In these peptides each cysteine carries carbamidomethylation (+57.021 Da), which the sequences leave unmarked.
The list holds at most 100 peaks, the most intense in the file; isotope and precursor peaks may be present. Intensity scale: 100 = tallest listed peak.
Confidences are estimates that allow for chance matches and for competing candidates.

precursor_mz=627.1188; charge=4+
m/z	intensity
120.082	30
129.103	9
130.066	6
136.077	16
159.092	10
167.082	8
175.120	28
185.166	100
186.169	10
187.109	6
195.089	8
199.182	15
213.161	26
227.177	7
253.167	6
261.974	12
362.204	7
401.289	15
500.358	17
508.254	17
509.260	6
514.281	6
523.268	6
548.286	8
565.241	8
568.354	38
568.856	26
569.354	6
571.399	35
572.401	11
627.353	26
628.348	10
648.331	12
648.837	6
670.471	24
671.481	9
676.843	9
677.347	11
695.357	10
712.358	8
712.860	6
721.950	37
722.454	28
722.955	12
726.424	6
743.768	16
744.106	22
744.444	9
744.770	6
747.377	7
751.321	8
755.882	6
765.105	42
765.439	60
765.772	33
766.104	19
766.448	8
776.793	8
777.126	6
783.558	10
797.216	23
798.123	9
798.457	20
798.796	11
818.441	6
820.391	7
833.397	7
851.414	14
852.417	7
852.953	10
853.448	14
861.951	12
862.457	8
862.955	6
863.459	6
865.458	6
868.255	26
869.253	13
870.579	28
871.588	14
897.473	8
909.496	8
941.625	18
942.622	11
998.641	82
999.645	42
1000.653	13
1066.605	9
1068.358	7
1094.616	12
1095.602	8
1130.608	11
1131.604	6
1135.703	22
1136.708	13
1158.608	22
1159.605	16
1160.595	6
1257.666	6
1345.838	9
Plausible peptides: {"LVIRPM[Oxidation]YSSPPIHGASIVAVILR": "99%"}
Calculated monoisotopic mass: 2504.4301 Da; Bond coverage: 15 of 22; Order not shown by the fragments: I3-S9
What each peak is: 136.077 [Y immonium]; 175.120 [y1]; 185.166 [a2]; 186.169 [a2 isotope]; 195.089 [internal-HG]; 199.182 [internal-IL-CO]; 213.161 [b2]; 227.177 [internal-IL]; 401.289 [y3]; 500.358 [y4]; 514.281 [internal-IRPM[Oxidation]]; 568.354 [y11²⁺]; 568.856 [y11²⁺ isotope]; 569.354 [y11²⁺ 2nd isotope]; 571.399 [y5]; 572.401 [y5 isotope]; 670.471 [y6]; 721.950 [y14²⁺]; 722.454 [y14²⁺ isotope]; 722.955 [y14²⁺ 2nd isotope]; 765.105 [y21³⁺]; 765.439 [y21³⁺ isotope]; 765.772 [y21³⁺ 2nd isotope]; 766.104 [y21³⁺ 3rd isotope]; 798.123 [y22³⁺]; 798.457 [y22³⁺ isotope]; 798.796 [y22³⁺ 2nd isotope]; 818.441 [b15²⁺]; 852.953 [b16-H2O²⁺]; 853.448 [b16-NH3²⁺]; 861.951 [b16²⁺]; 862.457 [b16²⁺ isotope]; 862.955 [b16²⁺ 2nd isotope]; 863.459 [b16²⁺ 3rd isotope]; 870.579 [y8]; 871.588 [y8 isotope]; 909.496 [b17-H2O²⁺]; 941.625 [y9]; 942.622 [y9 isotope]; 998.641 [y10]; 999.645 [y10 isotope]; 1000.653 [y10 2nd isotope]; 1135.703 [y11]; 1136.708 [y11 isotope]; 1257.666 [b11]; 1345.838 [y13]

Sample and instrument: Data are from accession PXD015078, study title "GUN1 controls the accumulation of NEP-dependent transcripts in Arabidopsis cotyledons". The origin of the sample is Arabidopsis thaliana. Conditions of this sample: strain: Col-0; genotype: wild type; material: seedlings (cotyledons); treatment: lincomycin; time: 6 days after sowing; extract: soluble protein fraction. Proteins were proteolysed with trypsin. These spectra were measured on Q Exactive.